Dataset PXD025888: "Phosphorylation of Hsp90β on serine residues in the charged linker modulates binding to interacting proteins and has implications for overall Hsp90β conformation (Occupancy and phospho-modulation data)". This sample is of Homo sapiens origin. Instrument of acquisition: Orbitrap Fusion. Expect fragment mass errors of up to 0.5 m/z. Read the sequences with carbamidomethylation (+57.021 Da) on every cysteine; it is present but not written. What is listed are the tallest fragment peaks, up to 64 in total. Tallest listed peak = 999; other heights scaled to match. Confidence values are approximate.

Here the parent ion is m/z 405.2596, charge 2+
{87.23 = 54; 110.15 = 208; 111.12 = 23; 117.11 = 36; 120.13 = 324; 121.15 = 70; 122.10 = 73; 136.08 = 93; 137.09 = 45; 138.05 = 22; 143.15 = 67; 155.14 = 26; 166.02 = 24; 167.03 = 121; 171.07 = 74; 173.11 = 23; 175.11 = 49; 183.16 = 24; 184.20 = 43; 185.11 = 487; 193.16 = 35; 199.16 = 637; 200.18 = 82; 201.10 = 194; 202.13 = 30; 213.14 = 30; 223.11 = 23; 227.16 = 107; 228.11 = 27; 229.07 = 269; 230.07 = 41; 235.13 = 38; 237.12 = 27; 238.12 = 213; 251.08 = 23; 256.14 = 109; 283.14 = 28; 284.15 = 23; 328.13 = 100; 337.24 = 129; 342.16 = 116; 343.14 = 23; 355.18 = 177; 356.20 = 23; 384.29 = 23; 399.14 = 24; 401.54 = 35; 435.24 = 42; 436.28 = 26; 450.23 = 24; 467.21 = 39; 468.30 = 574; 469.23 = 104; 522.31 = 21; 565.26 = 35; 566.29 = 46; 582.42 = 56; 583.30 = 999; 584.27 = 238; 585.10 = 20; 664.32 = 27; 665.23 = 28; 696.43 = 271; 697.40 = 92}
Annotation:
185.11  y1
256.14  y2
355.18  y3
468.30  y4
583.30  y5
696.43  y6
227.16  b2
342.16  b3
167.03  y1-H2O
238.12  y2-H2O
337.24  y3-H2O
565.26  y5-H2O
566.29  y5-NH3
199.16  a2
356.20  y3 iso1
469.23  y4 iso1
584.27  y5 iso1
697.40  y6 iso1
Top hit: LLDIVAR[+10.0083]
Confidence in the match: high, 99%
Modifications: a heavy SILAC label on R7; Share of listed intensity explained: 63%; Protein's organism: Homo sapiens; Neutral mass: 808.505 Da; Order not fixed by the main ion series: none